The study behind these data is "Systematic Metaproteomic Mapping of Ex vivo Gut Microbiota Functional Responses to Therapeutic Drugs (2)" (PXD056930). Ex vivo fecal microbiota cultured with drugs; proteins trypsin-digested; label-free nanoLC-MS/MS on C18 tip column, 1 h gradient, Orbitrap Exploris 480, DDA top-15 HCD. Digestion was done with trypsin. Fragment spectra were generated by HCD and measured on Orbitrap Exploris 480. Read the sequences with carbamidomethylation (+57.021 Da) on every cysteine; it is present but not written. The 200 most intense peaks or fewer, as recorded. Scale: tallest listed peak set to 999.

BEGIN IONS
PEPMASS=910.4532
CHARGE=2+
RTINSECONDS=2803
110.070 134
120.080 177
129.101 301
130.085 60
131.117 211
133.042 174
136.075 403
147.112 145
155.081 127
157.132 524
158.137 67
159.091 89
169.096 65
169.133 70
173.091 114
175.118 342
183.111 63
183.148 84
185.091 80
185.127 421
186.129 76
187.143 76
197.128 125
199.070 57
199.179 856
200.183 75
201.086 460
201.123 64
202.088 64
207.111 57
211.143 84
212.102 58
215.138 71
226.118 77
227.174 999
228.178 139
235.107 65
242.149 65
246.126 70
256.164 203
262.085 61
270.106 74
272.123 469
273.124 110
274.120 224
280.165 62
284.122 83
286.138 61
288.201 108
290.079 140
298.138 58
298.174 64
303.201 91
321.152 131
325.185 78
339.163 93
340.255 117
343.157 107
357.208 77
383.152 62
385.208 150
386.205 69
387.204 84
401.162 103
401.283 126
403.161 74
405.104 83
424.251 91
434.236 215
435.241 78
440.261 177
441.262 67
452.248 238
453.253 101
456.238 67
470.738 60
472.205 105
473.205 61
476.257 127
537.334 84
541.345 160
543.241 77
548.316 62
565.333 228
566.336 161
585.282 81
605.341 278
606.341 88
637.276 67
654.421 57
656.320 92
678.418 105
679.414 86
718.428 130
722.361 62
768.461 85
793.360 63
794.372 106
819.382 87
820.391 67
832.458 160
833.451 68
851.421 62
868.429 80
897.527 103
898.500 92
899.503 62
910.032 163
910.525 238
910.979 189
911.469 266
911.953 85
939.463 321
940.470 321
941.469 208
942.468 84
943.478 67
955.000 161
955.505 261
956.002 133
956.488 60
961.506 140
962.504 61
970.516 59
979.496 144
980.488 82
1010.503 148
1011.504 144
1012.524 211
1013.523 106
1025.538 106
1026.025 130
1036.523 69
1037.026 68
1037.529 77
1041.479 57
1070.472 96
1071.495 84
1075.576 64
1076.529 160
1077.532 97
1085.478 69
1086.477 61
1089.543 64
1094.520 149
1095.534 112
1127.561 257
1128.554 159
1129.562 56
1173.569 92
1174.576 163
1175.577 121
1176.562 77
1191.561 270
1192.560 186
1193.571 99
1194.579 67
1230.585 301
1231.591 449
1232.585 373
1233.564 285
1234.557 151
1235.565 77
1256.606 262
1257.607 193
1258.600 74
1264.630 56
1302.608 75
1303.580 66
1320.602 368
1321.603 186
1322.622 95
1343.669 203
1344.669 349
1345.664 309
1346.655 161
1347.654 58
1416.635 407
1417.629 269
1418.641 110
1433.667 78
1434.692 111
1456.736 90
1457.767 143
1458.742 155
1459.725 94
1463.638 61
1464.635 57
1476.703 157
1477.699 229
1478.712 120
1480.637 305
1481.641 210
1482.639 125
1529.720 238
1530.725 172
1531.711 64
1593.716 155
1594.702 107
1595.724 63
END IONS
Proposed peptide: ILLCEDDENLGM[Oxidation]LLR (99%)
PTMs: oxidation on M12
Chemical formula: C76H130N20O27S2
Precursor error: +3.4 ppm
Intensity explained: 30%
Cleavages seen: 13 of 14
Measured neutral mass: 1818.892 Da
Order not fixed by the main ion series: none
Peak identities:
b2: 227.17
a2: 199.18
y12-CH4SO: 1416.64
y11: 1320.60
y1: 175.12
y12: 1480.64
y5: 605.34
y10: 1191.56
y12-CH4SO isotope: 1417.63
y11-CH4SO: 1256.61
y10-CH4SO: 1127.56
y13-CH4SO: 1529.72
y12 isotope: 1481.64
y11-CH4SO isotope: 1257.61
y10 isotope: 1192.56
y11 isotope: 1321.60
Imm-C(cam): 133.04
y13-CH4SO isotope: 1530.73
y7: 832.46
y9: 1076.53
y5-CH4SO: 541.35
y13: 1593.72
y8: 961.51
b2 isotope: 228.18
y6: 718.43
y3: 401.28
y12 2nd isotope: 1482.64
b3: 340.26
y12-CH4SO 2nd isotope: 1418.64
y2: 288.20
y10 2nd isotope: 1193.57
y9 isotope: 1077.53
y5 isotope: 606.34
internal-LLC: 387.20
internal-CED: 405.10
a2 isotope: 200.18
internal-LCE: 403.16
y11-CH4SO 2nd isotope: 1258.60
y10 3rd isotope: 1194.58
y11-NH3: 1303.58
y4: 548.32
y8 isotope: 962.50
y6-CH4SO: 654.42
Probably co-isolated: AIAEAEAYPGPSLIIGYAPCELHGVK [z=3] - y1 147.11, b2 185.13, b3 256.16, y3 303.20, b4 385.21, y4 440.26, b6 585.28, b7 656.32, b8 819.38, y8 939.46, y9 1010.50, y10 1173.57, y11 1230.59, y12 1343.67